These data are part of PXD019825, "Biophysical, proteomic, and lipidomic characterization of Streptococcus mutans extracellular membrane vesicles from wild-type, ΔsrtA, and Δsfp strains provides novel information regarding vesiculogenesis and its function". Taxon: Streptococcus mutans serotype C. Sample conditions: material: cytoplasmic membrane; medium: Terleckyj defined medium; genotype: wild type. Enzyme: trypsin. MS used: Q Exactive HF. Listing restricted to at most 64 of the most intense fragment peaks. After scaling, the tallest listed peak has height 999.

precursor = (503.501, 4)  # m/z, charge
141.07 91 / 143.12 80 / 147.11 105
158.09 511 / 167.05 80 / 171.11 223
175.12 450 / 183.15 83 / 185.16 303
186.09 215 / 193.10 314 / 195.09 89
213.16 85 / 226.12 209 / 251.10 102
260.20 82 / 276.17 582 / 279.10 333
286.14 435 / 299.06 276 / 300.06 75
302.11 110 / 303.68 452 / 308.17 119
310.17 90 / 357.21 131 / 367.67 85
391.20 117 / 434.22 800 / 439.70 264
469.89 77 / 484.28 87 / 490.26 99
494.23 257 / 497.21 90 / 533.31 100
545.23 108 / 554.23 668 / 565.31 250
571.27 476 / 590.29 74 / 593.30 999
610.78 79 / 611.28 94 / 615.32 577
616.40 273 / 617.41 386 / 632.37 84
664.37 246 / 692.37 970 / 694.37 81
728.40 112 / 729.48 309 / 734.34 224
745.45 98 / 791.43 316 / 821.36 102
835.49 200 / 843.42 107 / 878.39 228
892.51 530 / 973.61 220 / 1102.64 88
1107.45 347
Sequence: HGIEGVVVIGGDGSYHGAMR [99%]
Protein match: ATP-dependent 6-phosphofructokinase (pfkA, Q8DTX6); Location: 92-111; Order taken from the database: H1-G2, E4-G5, G17-M19
Fragment annotation:
175.12	y1
434.22	y4
571.27	y5
286.14	y5 2+
734.34	y6
367.67	y6 2+
821.36	y7
878.39	y8
439.70	y8 2+
497.21	y9 2+
1107.45	y11
554.23	y11 2+
610.78	y12 2+
195.09	b2
308.17	b3
494.23	b5
593.30	b6
692.37	b7
791.43	b8
158.09	y1-NH3
545.23	y11-H2O 2+
565.31	a6
664.37	a7
143.12	internal-GI-CO
171.11	internal-GI
185.16	internal-VI-CO
213.16	internal-VI
251.10	internal-SY
611.28	y12 2+ M+1